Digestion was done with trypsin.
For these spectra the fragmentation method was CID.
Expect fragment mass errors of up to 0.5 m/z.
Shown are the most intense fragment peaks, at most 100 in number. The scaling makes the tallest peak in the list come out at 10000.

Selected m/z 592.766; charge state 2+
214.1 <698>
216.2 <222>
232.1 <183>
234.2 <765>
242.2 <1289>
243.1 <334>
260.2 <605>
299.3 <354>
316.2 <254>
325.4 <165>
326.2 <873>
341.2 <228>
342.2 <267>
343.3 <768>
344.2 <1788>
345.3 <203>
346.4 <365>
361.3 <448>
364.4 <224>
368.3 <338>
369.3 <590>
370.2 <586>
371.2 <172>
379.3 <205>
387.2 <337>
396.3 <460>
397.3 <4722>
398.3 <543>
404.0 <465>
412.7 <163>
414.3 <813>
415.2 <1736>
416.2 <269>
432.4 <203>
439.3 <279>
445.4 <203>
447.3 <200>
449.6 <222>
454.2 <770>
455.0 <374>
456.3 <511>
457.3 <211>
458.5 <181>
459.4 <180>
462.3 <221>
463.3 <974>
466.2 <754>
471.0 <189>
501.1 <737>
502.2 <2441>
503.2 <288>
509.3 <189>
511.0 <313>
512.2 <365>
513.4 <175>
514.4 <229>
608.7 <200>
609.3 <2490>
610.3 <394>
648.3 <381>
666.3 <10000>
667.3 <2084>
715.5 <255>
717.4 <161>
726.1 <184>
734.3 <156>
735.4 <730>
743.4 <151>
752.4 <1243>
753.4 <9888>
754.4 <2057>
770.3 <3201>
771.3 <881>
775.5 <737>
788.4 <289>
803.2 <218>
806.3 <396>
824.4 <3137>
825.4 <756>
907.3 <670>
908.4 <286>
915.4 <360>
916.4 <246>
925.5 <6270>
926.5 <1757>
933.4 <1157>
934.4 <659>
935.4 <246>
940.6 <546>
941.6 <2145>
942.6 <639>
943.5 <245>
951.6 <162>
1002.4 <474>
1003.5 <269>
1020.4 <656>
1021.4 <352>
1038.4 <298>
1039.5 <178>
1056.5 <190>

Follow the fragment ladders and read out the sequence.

The precursor ion at m/z 592.766 carries charge 2+, so its neutral mass is 1183.517 Da.

y ladder, starting at 19.018 for water plus a proton, read from the C-terminus:
y2 234.2: +215.2 = a gap that could be K/Q + S, or N + T
y3 397.3: +163.1 = Y
y4 512.2: +114.9 = D
y5 609.3: +97.1 = P
y6 666.3: +57.0 = G
y7 753.4: +87.1 = S
y8 824.4: +71.0 = A
y9 925.5: +101.1 = T
What remains between the final y ion and the whole peptide (MH+)? 259.0 = a gap that could be C(+57.02) + V, or K/Q + M

The b series is read from the N-terminus and starts from a proton (1.007):
b2 260.2: +259.2 = a gap that could be C(+57.02) + V, or K/Q + M
b3 361.3: +101.1 = T
b? 788.4: +427.1 = residues not identified by this step
b? 1038.4: +250.0 = a gap that could be H + L/I, or S + Y
Step from the last b ion to MH+ less water: 128.1 = K/Q

Joining the ladders at b 1038.4 and y 234.2: 87.1 = S

Reading, N- to C-terminus: [259.2]TASGPDYS(K/Q) (unresolved stretches are given as masses).

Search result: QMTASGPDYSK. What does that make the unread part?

Gap 259.2 -> QM (259.099)
Calculated mass 1183.518 Da; observed 1183.517 Da.

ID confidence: confident, 99%
Fragment matches: y6 = 666.3 | y7 = 753.4 | y9 = 925.5 | y3 = 397.3 | b8-18 = 770.3 | y8 = 824.4 | y5 = 609.3 | b5-17 = 502.2 | y6+i = 667.3 | y7+i = 754.4 | b3-17 = 344.2 | y9+i = 926.5 | b4-17 = 415.2 | b2-18 = 242.2 | b9-18 = 933.4 | y9(2+) = 463.3 | b4-18 = 414.3 | b3-18 = 343.3 | y2 = 234.2 | y8+i = 825.4 | y7-18 = 735.4 | b10-18 = 1020.4 | b2 = 260.2 | y3+i = 398.3 | b3 = 361.3 | y5+i = 610.3 | y6-18 = 648.3 | y4 = 512.2 | b10 = 1038.4 | b8 = 788.4 | b5-17+i = 503.2 | b4-17+i = 416.2 | y2-18 = 216.2 | a2 = 232.1